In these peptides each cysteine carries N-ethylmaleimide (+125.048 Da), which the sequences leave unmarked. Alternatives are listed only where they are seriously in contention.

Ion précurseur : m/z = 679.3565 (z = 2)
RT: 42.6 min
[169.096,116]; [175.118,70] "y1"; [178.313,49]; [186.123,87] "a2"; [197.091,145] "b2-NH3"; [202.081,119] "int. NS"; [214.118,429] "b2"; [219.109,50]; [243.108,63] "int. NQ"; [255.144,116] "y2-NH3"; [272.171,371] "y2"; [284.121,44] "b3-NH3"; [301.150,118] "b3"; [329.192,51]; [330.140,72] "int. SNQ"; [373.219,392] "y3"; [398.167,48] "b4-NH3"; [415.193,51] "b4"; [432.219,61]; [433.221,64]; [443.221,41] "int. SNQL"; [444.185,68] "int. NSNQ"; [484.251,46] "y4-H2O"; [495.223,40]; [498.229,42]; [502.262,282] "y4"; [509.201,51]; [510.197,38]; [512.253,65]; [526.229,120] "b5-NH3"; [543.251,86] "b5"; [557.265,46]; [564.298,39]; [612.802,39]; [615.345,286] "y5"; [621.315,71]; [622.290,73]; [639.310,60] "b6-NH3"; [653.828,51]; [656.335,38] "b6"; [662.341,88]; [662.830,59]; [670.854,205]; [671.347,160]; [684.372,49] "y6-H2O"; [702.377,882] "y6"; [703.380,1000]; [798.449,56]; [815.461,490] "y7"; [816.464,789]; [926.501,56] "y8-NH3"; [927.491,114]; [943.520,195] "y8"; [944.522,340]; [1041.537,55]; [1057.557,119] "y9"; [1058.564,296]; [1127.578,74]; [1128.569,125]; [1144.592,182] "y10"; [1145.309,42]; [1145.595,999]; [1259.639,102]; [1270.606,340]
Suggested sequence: VNSNQLSLETPR (0.99)
Modified residues: none; Molecular formula: C56H96N18O21; Error: -1.0 ppm; Matched intensity: 47%; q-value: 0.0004

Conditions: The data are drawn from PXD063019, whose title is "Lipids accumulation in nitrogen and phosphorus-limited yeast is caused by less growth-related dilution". Species in the dataset: Yarrowia lipolytica and Rhodotorula toruloides. The sample: strain: IFO0880; material: cells; method: label-free data-dependent acquisition, Orbitrap Fusion Lumos. Protease: trypsin. These are HCD spectra.